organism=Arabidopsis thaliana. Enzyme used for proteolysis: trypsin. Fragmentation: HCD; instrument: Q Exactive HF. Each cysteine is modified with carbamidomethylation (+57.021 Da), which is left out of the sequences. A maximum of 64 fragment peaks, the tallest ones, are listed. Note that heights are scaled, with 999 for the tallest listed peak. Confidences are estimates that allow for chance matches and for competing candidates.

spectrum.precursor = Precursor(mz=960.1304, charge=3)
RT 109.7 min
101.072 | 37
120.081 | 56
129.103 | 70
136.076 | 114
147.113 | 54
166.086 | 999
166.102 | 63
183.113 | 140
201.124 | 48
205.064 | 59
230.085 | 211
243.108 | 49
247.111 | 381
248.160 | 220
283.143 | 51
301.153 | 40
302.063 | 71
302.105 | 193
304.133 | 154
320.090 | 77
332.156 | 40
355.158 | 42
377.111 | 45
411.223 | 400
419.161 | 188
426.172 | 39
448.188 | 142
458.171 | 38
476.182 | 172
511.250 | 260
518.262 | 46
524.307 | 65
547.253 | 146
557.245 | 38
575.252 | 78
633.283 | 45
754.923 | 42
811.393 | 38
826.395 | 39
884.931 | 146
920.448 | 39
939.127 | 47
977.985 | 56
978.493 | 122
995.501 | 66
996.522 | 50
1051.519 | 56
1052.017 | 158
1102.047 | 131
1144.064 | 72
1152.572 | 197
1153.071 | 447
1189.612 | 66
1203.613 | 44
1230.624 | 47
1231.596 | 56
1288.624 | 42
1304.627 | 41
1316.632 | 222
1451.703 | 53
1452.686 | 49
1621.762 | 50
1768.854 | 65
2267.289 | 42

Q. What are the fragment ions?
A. 120.081 (imm(F)), 129.103 (y1-H2O), 136.076 (imm(Y)), 147.113 (y1), 183.113 (b2-CH4SO), 201.124 (VT internal), 205.064 (M(+15.99)G internal), 247.111 (b2), 248.160 (y2), 301.153 (SAAA internal), 304.133 (b3), 320.090 (M(+15.99)GD internal), 377.111 (M(+15.99)GDG internal), 411.223 (y3), 419.161 (b4), 448.188 (a5), 458.171 (b5-H2O), 476.182 (b5), 511.250 (b6-CH4SO), 524.307 (y4), 547.253 (a6), 557.245 (b6-H2O), 575.252 (b6), 811.393 (y16(2+)), 884.931 (y17(2+)), 977.985 (y19(2+)), 978.493 (y10-NH3), 995.501 (y10), 1051.519 (y20(2+)), 1102.047 (y21(2+)), 1144.064 (y22-NH3(2+)), 1152.572 (y22(2+)), 1153.071 (y22(2+) iso1), 1189.612 (y12), 1230.624 (y24(2+)), 1304.627 (y13), 1316.632 (y26(2+)), 1451.703 (y14), 1768.854 (y17)

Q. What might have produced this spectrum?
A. VM(+15.99)GDGVTTFSVFGLFDGHNGSAAAIYTK
Reliability: very high
Next best: none found

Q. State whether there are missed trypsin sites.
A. Zero missed sites.